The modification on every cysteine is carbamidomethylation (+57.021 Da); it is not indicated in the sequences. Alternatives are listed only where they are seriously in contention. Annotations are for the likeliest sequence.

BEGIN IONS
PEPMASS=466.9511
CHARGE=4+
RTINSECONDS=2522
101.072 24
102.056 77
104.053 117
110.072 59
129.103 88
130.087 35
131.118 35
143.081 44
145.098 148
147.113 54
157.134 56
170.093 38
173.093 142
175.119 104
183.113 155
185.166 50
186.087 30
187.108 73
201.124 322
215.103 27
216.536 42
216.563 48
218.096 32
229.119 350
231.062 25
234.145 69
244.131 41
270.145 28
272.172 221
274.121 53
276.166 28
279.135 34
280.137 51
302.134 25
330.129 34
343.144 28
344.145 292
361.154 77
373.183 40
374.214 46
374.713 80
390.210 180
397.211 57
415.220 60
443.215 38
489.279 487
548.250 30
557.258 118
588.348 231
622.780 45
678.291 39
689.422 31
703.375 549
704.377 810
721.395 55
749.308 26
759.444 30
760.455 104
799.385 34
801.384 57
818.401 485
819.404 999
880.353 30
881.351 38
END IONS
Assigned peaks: 147.11 = y1, 234.15 = y2, 799.39 = y6, 557.26 = y9++, 622.78 = y10++, 274.12 = b2, 361.15 = b3, 129.10 = y1-H2O, 130.09 = y1-NH3, 548.25 = y9-H2O++, 678.29 = y11-H2O++, 343.14 = b3-H2O, 101.07 = immonium Q, 102.06 = immonium E, 104.05 = immonium M, 110.07 = immonium H
Putative IDs:
1) LCSMEMGQEHQYHSK	90%
Modified residues: only the fixed ones
Formula: C76H117N23O26S3
Theoretical neutral mass: 1863.7702 Da
Error: +2.7 ppm
Intensity explained: 12%
Backbone bonds with an ion: 7 of 14
Protein's organism: Homo sapiens
Observed mass: 1863.775 Da

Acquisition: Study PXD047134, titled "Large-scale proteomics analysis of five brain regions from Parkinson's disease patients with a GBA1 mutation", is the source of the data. Sampled organism(s): Homo sapiens. The sample: material: brain tissue; clinical group: idiopathic Parkinson's disease. Proteins were cut into peptides with trypsin. Which instrument and fragmentation? Q Exactive HF and HCD.